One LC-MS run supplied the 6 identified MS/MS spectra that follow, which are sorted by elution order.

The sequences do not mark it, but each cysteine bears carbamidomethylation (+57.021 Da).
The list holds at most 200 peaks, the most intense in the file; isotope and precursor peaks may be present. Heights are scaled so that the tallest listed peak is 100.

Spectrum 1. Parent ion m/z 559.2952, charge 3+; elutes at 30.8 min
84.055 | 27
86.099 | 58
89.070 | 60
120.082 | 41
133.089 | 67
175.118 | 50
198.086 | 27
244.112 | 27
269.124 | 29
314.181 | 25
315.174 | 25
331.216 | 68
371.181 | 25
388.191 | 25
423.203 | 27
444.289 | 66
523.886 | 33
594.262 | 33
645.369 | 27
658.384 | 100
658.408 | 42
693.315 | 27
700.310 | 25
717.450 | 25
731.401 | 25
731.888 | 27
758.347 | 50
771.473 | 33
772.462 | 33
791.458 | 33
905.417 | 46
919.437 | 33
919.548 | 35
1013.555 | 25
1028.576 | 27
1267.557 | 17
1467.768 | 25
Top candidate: VDPNGFQFLVDLGVR
Probability correct: 0.90
Competing matches: none in contention
Annotation:
y1 175.12
y4 444.29
y6 658.38
y7 771.47
y13^2+ 731.40
b7 758.35
b8 905.42
y3-NH3 314.18
y9-H2O 1028.58
internal-PNG 269.12
internal-FQF 423.20
imm L/I 86.10
imm F 120.08

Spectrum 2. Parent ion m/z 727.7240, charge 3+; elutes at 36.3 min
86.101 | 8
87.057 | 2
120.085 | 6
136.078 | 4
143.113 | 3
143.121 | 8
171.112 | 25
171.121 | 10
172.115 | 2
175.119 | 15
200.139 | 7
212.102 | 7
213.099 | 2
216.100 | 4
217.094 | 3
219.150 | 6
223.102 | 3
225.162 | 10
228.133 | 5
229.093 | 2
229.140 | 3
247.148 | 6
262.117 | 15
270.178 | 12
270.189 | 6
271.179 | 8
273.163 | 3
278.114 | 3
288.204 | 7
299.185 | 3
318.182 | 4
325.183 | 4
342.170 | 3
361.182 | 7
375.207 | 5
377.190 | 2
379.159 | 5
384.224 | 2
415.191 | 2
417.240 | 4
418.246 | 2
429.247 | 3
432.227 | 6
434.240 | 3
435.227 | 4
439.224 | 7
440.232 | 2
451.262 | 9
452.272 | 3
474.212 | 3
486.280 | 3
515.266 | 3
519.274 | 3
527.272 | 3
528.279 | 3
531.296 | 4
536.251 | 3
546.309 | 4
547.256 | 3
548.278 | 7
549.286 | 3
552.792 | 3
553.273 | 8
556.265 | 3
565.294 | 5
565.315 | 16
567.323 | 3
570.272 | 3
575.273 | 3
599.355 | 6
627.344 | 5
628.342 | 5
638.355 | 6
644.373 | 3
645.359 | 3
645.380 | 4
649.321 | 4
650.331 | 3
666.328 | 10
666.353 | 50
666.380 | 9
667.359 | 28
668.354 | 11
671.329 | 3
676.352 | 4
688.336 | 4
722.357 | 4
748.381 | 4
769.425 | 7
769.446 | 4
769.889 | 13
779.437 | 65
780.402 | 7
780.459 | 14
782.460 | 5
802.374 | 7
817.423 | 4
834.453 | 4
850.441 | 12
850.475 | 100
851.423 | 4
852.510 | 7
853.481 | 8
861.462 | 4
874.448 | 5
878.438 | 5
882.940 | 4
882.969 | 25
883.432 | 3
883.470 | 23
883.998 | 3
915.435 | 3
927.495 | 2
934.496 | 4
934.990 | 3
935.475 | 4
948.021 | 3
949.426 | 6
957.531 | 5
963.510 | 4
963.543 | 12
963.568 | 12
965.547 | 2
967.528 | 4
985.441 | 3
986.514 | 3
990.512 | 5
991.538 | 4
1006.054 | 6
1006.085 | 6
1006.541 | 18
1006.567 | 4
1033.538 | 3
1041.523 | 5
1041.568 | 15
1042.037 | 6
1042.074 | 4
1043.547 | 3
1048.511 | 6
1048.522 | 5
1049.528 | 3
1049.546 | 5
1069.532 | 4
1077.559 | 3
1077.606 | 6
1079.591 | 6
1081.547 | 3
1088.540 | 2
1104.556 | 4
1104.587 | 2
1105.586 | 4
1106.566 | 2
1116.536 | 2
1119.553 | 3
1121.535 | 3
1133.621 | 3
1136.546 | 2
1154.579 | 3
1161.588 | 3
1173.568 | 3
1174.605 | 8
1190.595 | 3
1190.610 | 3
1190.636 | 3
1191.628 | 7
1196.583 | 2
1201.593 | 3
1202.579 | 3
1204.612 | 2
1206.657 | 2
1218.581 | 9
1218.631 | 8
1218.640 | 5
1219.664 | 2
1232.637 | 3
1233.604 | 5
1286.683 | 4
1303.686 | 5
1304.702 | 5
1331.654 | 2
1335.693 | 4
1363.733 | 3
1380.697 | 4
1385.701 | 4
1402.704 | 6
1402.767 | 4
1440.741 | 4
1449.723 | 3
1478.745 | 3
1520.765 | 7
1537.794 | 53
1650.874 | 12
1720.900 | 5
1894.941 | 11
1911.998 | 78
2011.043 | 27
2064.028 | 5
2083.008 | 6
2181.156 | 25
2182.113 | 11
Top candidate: VAVFNLASSNELTISNFAKR
Probability correct: 0.85
Competing matches: none in contention
Annotation:
y1 175.12
y5^2+ 318.18
y14 1537.79
y15 1650.87
y16^2+ 882.97
y17 1912.00
y18 2011.04
y18^2+ 1006.05
y19^2+ 1041.57
b2 171.11
b3 270.18
b5 531.30
b6 644.37
y13-NH3 1449.72
y14-NH3 1520.77
y15-NH3^2+ 817.42
y16-NH3^2+ 874.45
y17-NH3 1894.94
b6-NH3 627.34
b10-NH3 986.51
p 2181.16
internal-AVFN 432.23
b2 isotope 172.12
y16^2+ isotope 883.47
y19^2+ isotope 1042.07

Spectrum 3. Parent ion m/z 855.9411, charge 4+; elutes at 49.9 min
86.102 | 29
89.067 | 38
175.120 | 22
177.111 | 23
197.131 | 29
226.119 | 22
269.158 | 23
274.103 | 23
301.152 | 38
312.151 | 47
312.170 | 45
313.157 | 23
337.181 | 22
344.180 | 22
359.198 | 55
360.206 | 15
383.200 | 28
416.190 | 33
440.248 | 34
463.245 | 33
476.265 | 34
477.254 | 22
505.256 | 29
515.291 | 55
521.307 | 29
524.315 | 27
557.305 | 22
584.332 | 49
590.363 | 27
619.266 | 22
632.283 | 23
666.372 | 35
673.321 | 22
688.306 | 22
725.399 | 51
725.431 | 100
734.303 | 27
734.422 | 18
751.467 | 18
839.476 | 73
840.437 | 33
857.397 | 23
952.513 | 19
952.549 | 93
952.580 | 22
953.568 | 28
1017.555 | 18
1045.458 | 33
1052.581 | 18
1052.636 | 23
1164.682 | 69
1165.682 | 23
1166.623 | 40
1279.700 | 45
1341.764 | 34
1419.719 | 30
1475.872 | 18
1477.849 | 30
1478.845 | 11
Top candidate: GIVSNIVPVADM[Oxidation]PYTADGEPVDIVLNPLGVPSR
Probability correct: 0.90
Competing matches: none in contention
Annotation:
y1 175.12
y3 359.20
y5 515.29
y7 725.43
y8 839.48
y9 952.55
y14 1475.87
b6 584.33
b7-NH3 666.37
internal-VSN 301.15

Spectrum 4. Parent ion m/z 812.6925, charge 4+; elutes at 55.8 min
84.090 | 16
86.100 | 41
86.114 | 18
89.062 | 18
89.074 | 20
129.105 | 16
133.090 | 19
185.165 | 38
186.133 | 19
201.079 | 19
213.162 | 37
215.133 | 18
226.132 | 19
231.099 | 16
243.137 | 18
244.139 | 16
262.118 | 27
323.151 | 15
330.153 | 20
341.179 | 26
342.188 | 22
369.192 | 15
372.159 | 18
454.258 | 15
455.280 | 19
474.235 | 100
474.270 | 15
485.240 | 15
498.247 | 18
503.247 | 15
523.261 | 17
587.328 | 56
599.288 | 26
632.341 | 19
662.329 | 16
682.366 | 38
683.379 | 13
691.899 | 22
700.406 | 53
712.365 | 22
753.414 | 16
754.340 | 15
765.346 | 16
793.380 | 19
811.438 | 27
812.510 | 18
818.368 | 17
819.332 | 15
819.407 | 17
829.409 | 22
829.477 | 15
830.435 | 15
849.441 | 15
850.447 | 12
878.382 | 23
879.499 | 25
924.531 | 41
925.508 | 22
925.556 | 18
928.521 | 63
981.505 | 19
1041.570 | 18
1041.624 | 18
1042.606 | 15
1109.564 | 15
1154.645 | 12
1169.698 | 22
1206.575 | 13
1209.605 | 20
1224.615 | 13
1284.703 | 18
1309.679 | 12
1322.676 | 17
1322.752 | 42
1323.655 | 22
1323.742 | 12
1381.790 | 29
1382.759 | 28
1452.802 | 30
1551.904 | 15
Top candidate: IVINFSHLPATEIFNVAPDKIVEIIGQGGR
Probability correct: 0.90
Competing matches: none in contention
Annotation:
y5 474.24
y6 587.33
y7 700.41
y9 928.52
y10 1041.62
y11 1169.70
y12 1284.70
y13 1381.79
y14 1452.80
y15 1551.90
b2 213.16
b8 924.53
b25^3+ 925.51
y7-NH3 683.38
b8-NH3^2+ 454.26
a2 185.17
internal-PDK 341.18
internal-VINF 474.27

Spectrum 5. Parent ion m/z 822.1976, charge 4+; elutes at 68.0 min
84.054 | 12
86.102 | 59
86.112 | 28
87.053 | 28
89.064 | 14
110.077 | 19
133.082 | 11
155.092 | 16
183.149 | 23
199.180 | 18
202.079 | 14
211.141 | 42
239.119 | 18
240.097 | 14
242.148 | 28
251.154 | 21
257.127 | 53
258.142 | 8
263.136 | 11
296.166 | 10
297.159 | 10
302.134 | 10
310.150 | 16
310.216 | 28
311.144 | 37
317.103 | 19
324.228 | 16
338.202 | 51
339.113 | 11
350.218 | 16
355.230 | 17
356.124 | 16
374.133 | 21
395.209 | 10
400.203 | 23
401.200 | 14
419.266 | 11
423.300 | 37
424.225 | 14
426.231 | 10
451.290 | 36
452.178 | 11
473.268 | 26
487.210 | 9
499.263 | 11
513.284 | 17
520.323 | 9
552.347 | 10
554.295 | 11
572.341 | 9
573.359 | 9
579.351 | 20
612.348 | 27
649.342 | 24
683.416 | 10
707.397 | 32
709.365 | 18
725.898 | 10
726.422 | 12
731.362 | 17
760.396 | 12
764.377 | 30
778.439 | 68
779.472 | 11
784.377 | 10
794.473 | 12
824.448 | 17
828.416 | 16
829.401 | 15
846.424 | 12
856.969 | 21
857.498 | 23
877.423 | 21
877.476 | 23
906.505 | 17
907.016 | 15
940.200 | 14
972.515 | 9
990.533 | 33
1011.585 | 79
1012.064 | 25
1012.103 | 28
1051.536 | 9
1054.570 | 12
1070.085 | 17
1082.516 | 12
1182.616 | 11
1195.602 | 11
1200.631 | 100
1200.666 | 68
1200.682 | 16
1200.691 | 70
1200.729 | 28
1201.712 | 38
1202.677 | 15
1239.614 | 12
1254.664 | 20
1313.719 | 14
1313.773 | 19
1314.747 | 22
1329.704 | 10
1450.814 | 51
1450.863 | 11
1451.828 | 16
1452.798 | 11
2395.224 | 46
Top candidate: [Gln->pyro-Glu]-QILIQQALGSNDPIVYVHLPIILDETSGKK
Probability correct: 0.99
Competing matches: none in contention
Annotation:
y4 419.27
y6 649.34
y7 764.38
y8 877.48
y9 990.53
y11 1200.68
y12 1313.77
y13 1450.81
y15^2+ 856.97
y16^2+ 906.51
y18^2+ 1011.59
y22 2395.22
y23^2+ 1254.66
b3 338.20
b4 451.29
b5 579.35
b6 707.40
b7 778.44
y9-H2O 972.52
a3 310.22
internal-ALG 242.15
internal-LGS 258.14
internal-LPI 324.23
internal-VHL 350.22
internal-LIQ 355.23
internal-VYVH 499.26
internal-PIVYV 572.34
y13 isotope 1451.83

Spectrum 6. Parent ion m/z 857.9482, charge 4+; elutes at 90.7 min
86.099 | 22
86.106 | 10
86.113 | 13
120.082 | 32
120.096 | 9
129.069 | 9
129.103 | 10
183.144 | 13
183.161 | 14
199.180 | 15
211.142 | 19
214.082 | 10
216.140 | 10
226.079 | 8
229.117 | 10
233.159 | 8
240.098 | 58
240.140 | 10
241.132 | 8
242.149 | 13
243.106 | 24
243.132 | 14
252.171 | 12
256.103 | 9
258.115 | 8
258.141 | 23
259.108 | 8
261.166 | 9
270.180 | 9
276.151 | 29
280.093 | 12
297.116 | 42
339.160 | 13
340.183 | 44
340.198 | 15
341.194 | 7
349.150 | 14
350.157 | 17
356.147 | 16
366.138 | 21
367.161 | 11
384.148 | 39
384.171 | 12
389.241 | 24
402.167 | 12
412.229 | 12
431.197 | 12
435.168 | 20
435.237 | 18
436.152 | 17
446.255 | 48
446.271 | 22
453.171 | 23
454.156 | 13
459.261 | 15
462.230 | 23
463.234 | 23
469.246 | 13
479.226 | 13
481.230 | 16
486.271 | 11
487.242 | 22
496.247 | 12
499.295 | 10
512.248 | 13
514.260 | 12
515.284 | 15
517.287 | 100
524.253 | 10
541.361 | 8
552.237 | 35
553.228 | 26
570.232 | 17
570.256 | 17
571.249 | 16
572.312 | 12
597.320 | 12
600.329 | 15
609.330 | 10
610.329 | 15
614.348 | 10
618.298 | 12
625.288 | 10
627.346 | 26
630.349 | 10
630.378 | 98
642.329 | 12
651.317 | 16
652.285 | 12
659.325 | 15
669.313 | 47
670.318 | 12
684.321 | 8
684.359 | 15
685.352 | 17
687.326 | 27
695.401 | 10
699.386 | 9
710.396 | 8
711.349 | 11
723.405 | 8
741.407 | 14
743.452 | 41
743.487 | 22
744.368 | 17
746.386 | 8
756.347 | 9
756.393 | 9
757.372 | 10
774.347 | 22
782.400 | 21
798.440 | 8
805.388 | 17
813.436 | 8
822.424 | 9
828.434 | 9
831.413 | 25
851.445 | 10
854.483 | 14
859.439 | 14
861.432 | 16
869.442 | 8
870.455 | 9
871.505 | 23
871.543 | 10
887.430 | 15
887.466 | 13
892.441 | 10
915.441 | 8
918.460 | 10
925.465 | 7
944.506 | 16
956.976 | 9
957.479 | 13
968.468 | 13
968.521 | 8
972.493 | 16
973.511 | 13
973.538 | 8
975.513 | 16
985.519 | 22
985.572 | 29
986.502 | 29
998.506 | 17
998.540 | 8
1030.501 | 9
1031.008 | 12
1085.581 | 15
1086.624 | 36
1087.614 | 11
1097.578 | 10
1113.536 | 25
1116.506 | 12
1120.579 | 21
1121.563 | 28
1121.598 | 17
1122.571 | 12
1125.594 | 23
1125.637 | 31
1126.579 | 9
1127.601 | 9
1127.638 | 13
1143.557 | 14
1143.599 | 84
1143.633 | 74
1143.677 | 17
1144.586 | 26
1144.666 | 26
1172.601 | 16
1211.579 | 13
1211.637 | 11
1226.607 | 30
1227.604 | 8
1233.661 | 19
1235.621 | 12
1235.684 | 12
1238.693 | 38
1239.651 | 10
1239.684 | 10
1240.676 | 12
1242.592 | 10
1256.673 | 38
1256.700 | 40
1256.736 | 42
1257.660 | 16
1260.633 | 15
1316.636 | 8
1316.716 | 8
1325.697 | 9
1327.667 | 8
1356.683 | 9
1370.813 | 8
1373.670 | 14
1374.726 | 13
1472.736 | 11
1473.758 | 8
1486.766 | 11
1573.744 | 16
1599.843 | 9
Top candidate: EQGSSVVLDSNISKEPLEFIIGTNQIIAGLEK
Probability correct: 0.90
Competing matches: none in contention
Annotation:
y2 276.15
y3 389.24
y4 446.26
y5 517.29
y6 630.38
y7 743.45
y9 985.57
y10 1086.62
y11 1143.63
y11^2+ 572.31
y12 1256.74
b4 402.17
b7 687.33
b9 915.44
b11 1116.51
b13 1316.64
b15 1573.74
b17^2+ 892.44
b18^2+ 956.98
b19^2+ 1030.50
b21^2+ 1143.60
y1-H2O 129.10
y2-H2O 258.14
y5-H2O 499.30
y8-NH3 854.48
y9-NH3 968.52
y11-H2O 1125.64
y12-H2O 1238.69
y16-NH3^2+ 871.51
b2-H2O 240.10
b3-H2O 297.12
b4-H2O 384.15
b6-H2O 570.26
b7-H2O 669.31
b8-H2O 782.40
b12-H2O 1211.58
internal-IAG 242.15
internal-EPL 340.18
imm L/I 86.10
imm F 120.08
b7-H2O isotope 670.32
b18^2+ isotope 957.48
b19^2+ isotope 1031.01

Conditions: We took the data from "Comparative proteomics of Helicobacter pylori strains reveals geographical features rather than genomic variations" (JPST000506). Recorded for this sample: organism: Helicobacter pylori. The enzyme used for digestion was trypsin.